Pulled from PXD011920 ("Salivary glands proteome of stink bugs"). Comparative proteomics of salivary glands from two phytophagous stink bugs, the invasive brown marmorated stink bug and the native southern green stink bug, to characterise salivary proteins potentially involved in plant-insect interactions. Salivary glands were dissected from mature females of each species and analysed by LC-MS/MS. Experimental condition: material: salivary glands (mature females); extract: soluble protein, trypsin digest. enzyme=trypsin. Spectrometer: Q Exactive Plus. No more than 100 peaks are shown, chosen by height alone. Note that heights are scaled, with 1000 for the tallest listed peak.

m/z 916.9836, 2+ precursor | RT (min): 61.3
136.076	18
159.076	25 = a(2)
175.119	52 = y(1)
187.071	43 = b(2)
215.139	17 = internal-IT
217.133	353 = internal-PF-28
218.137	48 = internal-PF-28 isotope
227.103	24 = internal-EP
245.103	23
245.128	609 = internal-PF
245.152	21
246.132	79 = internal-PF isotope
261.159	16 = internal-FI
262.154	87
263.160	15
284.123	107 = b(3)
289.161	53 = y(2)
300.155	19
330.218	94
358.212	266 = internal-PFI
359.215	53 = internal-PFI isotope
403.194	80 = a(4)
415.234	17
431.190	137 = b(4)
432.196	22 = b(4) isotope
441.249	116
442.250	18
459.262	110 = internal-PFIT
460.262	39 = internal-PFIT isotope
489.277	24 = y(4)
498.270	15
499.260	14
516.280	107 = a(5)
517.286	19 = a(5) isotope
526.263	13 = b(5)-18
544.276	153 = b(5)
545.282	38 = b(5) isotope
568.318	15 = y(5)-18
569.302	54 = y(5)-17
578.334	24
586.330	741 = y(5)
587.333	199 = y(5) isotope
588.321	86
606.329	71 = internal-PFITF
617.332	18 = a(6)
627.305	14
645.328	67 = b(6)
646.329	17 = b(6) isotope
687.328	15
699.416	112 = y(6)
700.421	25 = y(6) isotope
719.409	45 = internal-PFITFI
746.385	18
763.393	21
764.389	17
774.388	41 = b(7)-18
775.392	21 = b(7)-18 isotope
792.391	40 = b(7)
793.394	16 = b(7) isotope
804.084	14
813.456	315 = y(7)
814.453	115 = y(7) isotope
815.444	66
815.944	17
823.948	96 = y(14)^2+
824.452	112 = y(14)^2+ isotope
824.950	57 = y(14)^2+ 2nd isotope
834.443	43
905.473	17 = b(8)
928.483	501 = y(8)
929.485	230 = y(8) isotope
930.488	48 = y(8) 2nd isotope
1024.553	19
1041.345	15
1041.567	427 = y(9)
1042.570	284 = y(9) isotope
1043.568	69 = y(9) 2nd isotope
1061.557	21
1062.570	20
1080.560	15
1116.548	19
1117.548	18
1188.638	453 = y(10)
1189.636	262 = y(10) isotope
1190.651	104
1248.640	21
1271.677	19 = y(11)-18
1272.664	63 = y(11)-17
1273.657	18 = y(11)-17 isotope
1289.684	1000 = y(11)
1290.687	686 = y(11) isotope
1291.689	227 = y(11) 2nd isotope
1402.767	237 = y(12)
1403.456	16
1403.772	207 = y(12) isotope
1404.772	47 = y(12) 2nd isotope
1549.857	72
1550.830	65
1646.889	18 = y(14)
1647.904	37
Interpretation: GEPFITFIDNLPSLNR (almost certain)
Mods: none | Theoretical neutral mass: 1831.9468 Da | Precursor error: +3.2 ppm | Intensity explained: 88% | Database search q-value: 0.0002 | Precursor neutral mass: 1831.953 Da | Stretches of unproven order: G1-E2, S13-L14